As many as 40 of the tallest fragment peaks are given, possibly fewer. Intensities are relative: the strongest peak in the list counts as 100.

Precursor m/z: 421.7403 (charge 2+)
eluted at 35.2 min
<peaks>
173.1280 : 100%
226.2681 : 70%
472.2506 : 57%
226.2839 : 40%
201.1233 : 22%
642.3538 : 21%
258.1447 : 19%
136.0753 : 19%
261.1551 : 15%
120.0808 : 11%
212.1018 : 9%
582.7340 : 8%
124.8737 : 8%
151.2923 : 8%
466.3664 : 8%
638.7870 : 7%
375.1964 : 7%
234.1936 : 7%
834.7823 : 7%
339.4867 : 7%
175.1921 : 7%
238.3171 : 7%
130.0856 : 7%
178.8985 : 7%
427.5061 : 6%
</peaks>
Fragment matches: 261.1551 is y2; 375.1964 is y3; 472.2506 is y4; 642.3538 is y6; 201.1233 is b2; 258.1447 is b3; 130.0856 is y1-NH3; 173.1280 is a2; 212.1018 is internal PN
Top hit: SLGIPNNK
Probability correct: 99%
Calculated monoisotopic mass: 841.4658 Da | Precursor error: +0.3 ppm | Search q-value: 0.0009 | Protein's organism: Chlamydomonas reinhardtii | Observed mass: 841.466 Da

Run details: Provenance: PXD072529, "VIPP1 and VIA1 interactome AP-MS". Species listed for the study: Synechocystis sp. PCC 6803 and Chlamydomonas reinhardtii. Proteins were cut into peptides with trypsin. Fragmentation type: HCD.